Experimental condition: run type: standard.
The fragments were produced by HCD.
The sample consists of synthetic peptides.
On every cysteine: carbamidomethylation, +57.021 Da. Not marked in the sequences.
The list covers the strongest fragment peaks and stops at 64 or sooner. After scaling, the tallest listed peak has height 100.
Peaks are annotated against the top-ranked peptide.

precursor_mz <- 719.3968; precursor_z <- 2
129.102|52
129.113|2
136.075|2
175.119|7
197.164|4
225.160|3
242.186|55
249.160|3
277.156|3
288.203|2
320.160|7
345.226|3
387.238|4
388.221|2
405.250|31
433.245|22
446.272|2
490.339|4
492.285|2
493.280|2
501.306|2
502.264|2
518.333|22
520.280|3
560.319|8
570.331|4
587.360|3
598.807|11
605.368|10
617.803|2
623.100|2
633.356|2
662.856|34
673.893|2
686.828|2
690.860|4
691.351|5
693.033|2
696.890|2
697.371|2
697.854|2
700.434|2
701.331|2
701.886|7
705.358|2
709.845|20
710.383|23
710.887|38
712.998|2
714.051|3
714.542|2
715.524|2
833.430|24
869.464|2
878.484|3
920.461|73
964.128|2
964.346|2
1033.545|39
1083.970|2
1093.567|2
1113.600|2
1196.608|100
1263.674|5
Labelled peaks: y1 (175.119); y2 (288.203); y3 (345.226); y4 (446.272); y5 (560.319); y7 (833.430); y8 (920.461); y9 (1033.545); y10 (1196.608); y10²⁺ (598.807); y11²⁺ (662.856); b2 (242.186); b3 (405.250); b4 (518.333); b5 (605.368); b7 (878.484); b9 (1093.567); b11 (1263.674); b2-NH3 (225.160); b3-H2O (387.238); b3-NH3 (388.221); b4-NH3 (501.306); b5-H2O (587.360); b6-H2O (700.434); a4 (490.339); prec-NH3²⁺ (710.887); int YL-CO (249.160); int YL (277.156); immonium R (129.113); immonium Y (136.075)
Rank 1: LKYLSICNTGIR - near certain
Modified residues: only the fixed ones
Calculated mass: 1436.7810 Da
Precursor error: -1.3 ppm
Intensity explained: 72%
Cleavages seen: 10 of 11
Order not shown by the fragments: I6-C7